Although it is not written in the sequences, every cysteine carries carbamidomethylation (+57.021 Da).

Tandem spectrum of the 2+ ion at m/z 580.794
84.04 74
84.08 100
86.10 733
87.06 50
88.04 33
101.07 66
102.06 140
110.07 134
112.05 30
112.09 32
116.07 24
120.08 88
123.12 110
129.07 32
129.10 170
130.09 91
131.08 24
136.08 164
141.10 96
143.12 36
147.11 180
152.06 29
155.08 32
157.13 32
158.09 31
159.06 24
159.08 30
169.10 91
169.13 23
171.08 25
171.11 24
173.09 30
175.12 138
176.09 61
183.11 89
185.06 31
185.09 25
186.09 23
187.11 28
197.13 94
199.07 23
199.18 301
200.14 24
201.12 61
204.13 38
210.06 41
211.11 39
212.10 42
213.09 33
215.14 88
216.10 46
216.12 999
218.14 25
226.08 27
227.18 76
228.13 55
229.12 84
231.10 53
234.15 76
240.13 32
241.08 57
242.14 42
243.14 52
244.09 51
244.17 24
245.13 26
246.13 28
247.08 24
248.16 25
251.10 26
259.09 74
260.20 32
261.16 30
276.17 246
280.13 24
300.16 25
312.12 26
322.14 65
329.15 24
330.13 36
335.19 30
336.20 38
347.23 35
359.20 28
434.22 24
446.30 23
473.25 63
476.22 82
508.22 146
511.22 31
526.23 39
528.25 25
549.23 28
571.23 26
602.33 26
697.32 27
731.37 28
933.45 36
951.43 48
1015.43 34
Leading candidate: LNEENDVISK
Match confidence: 99%
Formula: C48H81N13O20; Intensity explained: 26%; Bond coverage: 5 of 9; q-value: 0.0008; From protein: G-protein alpha subunit activating protein gbas-1 (gbas-1, Q9TZI4); Location: 257-266; Protein's organism: Caenorhabditis elegans; Measured neutral mass: 1159.573 Da; Residues the ladder does not order: L1-N2, E3-D6
Fragment annotation: 86.10 is immonium L/I, 147.11 is y(1), 129.10 is y(1)-H2O, 102.06 is immonium E, 84.08 is immonium K-NH3, 130.09 is y(1)-NH3, 234.15 is y(2), 84.04 is immonium E-H2O, 228.13 is b(2), 87.06 is immonium N, 211.11 is b(2)-NH3, 933.45 is y(8), 347.23 is y(3), 88.04 is immonium D, 200.14 is a(2), 446.30 is y(4)

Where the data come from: Species listed for the study: Caenorhabditis elegans and Homo sapiens. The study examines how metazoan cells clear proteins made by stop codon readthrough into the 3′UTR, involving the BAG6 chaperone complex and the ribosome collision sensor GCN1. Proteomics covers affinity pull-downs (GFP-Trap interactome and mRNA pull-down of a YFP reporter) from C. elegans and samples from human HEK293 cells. Cleavage enzyme: trypsin. The instrument in this experiment was Q Exactive HF; ions were fragmented by HCD.